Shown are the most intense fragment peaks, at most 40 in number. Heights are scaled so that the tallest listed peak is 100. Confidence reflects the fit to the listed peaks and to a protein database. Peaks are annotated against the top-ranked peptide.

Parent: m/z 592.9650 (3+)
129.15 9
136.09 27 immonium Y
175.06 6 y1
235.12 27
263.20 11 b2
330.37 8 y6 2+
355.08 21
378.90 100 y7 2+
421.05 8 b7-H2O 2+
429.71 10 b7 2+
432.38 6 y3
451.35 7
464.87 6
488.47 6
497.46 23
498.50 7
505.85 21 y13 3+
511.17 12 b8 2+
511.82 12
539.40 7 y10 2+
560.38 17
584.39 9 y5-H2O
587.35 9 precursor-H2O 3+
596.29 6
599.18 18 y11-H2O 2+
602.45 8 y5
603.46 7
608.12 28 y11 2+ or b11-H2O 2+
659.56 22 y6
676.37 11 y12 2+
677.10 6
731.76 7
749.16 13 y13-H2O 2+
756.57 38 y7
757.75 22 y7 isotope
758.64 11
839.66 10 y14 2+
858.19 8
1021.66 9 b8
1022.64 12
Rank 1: VYYHHTGYPGGIKER
ID confidence: secure
Competing matches: nothing close
Modifications: none; Elemental formula: C82H117N23O22; Theoretical neutral mass: 1775.8744 Da; Mass error: -0.7 ppm; Matched intensity: 68%; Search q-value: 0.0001; From protein: Large ribosomal subunit protein uL13 (rplM, A9W605); Protein positions: 73-87; Precursor neutral mass: 1775.873 Da; Order taken from the database: T6-G7, G11-I12, K13-E14

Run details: Species sampled: Methylorubrum extorquens PA1. The protease used was trypsin. The measurements used Orbitrap Fusion as the mass spectrometer and HCD for fragmentation. Fragments were measured at unit resolution, so match them within 0.5 m/z.